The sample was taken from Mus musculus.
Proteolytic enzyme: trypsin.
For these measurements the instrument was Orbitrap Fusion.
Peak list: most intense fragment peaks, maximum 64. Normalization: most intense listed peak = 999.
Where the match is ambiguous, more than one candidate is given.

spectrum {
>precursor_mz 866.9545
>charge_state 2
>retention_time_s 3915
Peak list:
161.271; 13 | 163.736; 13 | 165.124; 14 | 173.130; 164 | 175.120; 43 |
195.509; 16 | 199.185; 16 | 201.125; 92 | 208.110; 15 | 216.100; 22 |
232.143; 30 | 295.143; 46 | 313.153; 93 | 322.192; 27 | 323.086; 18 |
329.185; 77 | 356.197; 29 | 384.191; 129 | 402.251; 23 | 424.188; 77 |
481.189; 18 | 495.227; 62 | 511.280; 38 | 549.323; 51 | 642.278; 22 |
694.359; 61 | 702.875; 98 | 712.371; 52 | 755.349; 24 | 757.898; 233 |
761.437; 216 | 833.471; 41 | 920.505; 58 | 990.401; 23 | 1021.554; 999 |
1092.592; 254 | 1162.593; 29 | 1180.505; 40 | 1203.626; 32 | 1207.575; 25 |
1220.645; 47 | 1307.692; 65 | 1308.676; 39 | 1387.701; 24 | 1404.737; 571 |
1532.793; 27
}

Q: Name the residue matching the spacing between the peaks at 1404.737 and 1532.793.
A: gap=128.056; residue=glutamine (Q); residue mass=128.059

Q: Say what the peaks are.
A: 173.13: a2, 175.12: y1, 201.13: b2, 216.10: internal SQ, 295.14: internal QPS-H2O, 313.15: internal QPS, 322.19: y2, 329.19: b3, 384.19: internal PSQA, 511.28: y8++, 694.36: b7-H2O, 702.88: y12++, 712.37: b7, 757.90: y13-H2O++, 761.44: y6, 1021.55: y8, 1092.59: y9, 1203.63: y10-NH3, 1220.65: y10, 1307.69: y11, 1387.70: y12-NH3, 1404.74: y12, 1532.79: y13

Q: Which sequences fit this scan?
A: TVQPSQAPYPTQLFR, 0.99

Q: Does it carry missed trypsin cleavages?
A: No missed sites.

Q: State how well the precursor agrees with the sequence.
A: Theory gives m/z 866.9545; the error is then 0.0 ppm.